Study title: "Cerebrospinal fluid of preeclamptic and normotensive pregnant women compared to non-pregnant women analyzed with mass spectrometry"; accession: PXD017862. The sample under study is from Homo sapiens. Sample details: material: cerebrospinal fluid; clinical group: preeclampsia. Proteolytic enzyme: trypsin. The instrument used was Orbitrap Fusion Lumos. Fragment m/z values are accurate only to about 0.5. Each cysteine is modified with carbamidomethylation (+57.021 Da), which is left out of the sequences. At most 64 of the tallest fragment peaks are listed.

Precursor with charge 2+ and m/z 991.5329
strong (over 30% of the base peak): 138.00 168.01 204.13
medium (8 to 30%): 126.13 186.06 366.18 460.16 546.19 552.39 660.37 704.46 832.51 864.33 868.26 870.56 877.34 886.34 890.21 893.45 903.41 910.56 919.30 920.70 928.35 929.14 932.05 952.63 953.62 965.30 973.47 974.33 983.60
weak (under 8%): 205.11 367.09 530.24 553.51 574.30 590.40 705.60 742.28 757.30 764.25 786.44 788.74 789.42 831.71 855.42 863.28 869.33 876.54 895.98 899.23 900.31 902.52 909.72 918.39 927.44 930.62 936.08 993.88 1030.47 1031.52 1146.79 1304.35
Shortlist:
- KGHHEAEIKPLAQSHATK (85%)
- KGHHEAELKPLAQSHATK (15%)
PTMs: none
Molecular formula: C86H140N28O26
Error: +1.0 ppm
Measured neutral mass: 1981.051 Da
Assignments for the first candidate: 168.01 [b2-H2O+], 186.06 [b2+], 460.16 [b4+], 660.37 [b6+], 742.28 [y7+], 789.42 [b7+], 832.51 [b15++], 855.42 [y8+], 868.26 [b16++], 890.21 [y16-H2O++], 899.23 [y16++], 902.52 [b8+], 927.44 [y17++], 952.63 [y9+], 1030.47 [b9+]